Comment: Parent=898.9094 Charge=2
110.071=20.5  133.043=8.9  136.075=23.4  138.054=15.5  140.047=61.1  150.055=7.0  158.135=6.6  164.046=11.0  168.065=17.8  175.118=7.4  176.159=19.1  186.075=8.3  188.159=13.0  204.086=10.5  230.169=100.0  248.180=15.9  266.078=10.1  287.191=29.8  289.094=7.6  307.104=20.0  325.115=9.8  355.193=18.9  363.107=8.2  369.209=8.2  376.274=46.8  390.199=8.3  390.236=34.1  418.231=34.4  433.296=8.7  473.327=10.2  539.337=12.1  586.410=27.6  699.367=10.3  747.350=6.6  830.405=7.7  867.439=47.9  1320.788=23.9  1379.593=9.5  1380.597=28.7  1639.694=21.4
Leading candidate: [TMT6plex]-GMPYC[Carbamidomethyl]EMC[Carbamidomethyl]YK[TMT6plex] (90%)
Elemental formula: C72[13C]8H123N15[15N]2O21S4; Mass error: -7.2 ppm; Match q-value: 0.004; Observed mass: 1795.804 Da; Order not shown by the fragments: P3-E6
Peak assignments: y1 at 376.27 | y2 at 539.34 | y3 at 699.37 | y4 at 830.41 | y8 at 1379.59 | b1 at 287.19 | b2 at 418.23 | a2 at 390.24 | immonium C(cam) at 133.04 | immonium Y at 136.08 | intact tag at 230.17

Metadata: Source organism: Nematostella vectensis. Sample conditions: material: decellularized mesoglea (extracellular matrix). Cleaved with trypsin. Source instrument: Q Exactive.